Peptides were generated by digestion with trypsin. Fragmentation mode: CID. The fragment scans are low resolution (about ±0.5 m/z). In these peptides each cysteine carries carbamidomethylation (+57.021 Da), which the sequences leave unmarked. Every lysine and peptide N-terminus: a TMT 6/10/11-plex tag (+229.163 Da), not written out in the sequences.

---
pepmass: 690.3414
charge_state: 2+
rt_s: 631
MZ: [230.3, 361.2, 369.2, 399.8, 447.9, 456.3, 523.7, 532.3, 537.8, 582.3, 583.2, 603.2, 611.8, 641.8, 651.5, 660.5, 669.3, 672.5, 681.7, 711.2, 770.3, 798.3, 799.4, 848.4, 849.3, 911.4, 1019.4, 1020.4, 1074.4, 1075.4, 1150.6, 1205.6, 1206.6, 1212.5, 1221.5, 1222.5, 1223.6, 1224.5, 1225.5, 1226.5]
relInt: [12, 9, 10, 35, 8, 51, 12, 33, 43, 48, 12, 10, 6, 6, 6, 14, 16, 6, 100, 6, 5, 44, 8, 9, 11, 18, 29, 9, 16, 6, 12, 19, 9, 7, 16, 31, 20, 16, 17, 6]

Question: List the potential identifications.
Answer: MGNHELYMR
Chance of being right: 0.99

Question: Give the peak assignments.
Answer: b1 = 361.2; b5²⁺ = 399.8; b6²⁺ = 456.3; b3 = 532.3; b7²⁺ = 537.8; y4 = 582.3; y4 13C = 583.2; b8²⁺ = 603.2; b4 = 669.3; precursor-H2O²⁺ = 681.7; y5 = 711.2; a5 = 770.3; b5 = 798.3; b5 13C = 799.4; y6 = 848.4; b6 = 911.4; y8 = 1019.4; y8 13C = 1020.4; b7 = 1074.4; b7 13C = 1075.4; b8 = 1205.6; b8 13C = 1206.6

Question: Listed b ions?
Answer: b1, b3, b4, b5, b6, b7 and b8.

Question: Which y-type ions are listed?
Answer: y4, y5, y6 and y8.